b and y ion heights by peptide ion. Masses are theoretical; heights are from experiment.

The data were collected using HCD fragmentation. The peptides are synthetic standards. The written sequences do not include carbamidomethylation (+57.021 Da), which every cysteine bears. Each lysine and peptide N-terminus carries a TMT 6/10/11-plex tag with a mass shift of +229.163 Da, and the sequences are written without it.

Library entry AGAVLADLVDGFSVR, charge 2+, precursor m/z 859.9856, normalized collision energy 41
175.1190 34 = y1, 274.1874 5 = y2, 301.2073 16 = b1, 358.2288 19 = b2, 361.2194 4 = y3
429.2659 47 = b3, 508.2878 2 = y4, 528.3343 35 = b4, 565.3093 100 = y5, 641.4184 16 = b5
680.3362 27 = y6, 712.4555 6 = b6, 779.4046 1 = y7, 827.4824 31 = b7, 892.4887 9 = y8
940.5665 7 = b8, 1007.5156 1 = y9, 1039.6349 2 = b9, 1078.5527 2 = y10, 1154.6619 2 = b10
1191.6368 1 = y11

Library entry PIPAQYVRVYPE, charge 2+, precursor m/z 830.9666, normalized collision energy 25
245.1132 28 = y2, 408.1765 6 = y3, 440.3070 100 = b2, 577.8478 14 = b8²⁺, 608.3969 3 = b4
627.3820 13 = b9²⁺, 663.3461 3 = y5, 708.9137 77 = b10²⁺, 736.4555 4 = b5, 757.4401 10 = b11²⁺
762.4145 2 = y6, 925.4778 2 = y7, 998.5872 2 = b7, 1221.6262 39 = y10, 1253.7567 2 = b9
1416.8201 3 = b10

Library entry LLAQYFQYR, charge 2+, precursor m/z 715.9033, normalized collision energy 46
175.1190 64 = y1, 338.1823 14 = y2, 343.2543 100 = b1, 456.3383 79 = b2, 466.2408 8 = y3
527.3754 87 = b3, 613.3093 7 = y4, 655.4340 84 = b4, 776.3726 5 = y5, 818.4974 15 = b5
904.4312 3 = y6, 965.5658 2 = b6, 975.4683 7 = y7, 1088.5524 6 = y8, 1256.6876 1 = b8

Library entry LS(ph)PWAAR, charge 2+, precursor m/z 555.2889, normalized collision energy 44
175.1190 100 = y1, 246.1561 15 = y2, 300.6663 1 = y5²⁺, 317.1932 17 = y3, 343.2543 37 = b1
503.2725 5 = y4, 510.2526 3 = b2, 600.3253 55 = y5, 793.3847 2 = b4, 864.4218 1 = b5

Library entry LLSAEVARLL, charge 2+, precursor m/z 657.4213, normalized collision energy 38
132.1019 4 = y1, 245.1860 17 = y2, 343.2543 93 = b1, 401.2871 6 = y3, 456.3383 43 = b2
472.3242 7 = y4, 535.3320 100 = b8²⁺, 543.3704 23 = b3, 571.3926 37 = y5, 591.8740 17 = b9²⁺
614.4075 24 = b4, 700.4352 7 = y6, 743.4501 85 = b5, 771.4723 13 = y7, 842.5185 30 = b6
858.5043 44 = y8, 913.5556 16 = b7, 971.5884 53 = y9

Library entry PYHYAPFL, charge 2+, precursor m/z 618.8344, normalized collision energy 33
132.1019 1 = y1, 279.1703 36 = y2, 376.2231 93 = y3, 395.7079 52 = b4²⁺, 431.2265 83 = b5²⁺
447.2602 12 = y4, 479.7528 12 = b6²⁺, 490.2863 21 = b2, 553.2870 8 = b7²⁺, 627.3452 69 = b3
790.4086 62 = b4, 861.4457 100 = b5